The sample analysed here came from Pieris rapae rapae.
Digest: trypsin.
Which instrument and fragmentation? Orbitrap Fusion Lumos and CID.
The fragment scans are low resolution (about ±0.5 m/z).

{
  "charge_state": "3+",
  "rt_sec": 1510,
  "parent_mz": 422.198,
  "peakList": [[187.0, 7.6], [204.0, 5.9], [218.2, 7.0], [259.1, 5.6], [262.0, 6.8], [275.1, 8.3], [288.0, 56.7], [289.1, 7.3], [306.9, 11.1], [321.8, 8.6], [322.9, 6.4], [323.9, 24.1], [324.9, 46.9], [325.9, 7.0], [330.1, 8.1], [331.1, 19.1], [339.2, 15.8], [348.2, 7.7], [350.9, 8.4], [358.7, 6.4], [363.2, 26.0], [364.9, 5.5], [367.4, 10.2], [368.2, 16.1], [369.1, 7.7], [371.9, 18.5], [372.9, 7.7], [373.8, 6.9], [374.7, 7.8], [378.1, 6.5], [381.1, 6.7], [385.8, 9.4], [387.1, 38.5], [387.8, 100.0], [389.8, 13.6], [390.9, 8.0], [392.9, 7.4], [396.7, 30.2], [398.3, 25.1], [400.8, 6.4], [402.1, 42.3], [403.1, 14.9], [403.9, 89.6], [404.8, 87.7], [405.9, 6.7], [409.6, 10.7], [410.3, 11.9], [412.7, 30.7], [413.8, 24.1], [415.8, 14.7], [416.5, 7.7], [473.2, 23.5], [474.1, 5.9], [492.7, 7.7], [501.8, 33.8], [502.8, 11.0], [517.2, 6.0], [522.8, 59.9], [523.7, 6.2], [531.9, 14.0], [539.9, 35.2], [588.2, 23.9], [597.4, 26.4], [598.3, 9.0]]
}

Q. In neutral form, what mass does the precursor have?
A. It is 1263.572 Da, since (m/z − 1.00728) × 3 gives that value.

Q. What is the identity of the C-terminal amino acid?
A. Lysine (K).

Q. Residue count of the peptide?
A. Peptide length = 12 residues.

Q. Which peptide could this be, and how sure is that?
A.
1. ADKSDC(cam)DAALAK (almost certain, 99%)

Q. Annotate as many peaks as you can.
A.
187.0 → b2
218.2 → y2
330.1 → b6-H2O^2+
331.1 → y3
339.2 → b6^2+
374.7 → y7^2+
396.7 → b7^2+
402.1 → y4 or b4
473.2 → y5
474.1 → y5 13C
517.2 → b5
539.9 → y10^2+
588.2 → y6
597.4 → y11^2+

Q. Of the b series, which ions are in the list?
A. b2, b5, b6 and b7.

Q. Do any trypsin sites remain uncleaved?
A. The enzyme failed to cut after K3, giving a count of 1.

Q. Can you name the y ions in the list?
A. y2, y3, y5, y6, y7, y10 and y11.

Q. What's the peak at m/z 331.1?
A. m/z 331.1 represents y3, namely the last 3 residues (LAK), charge 1+.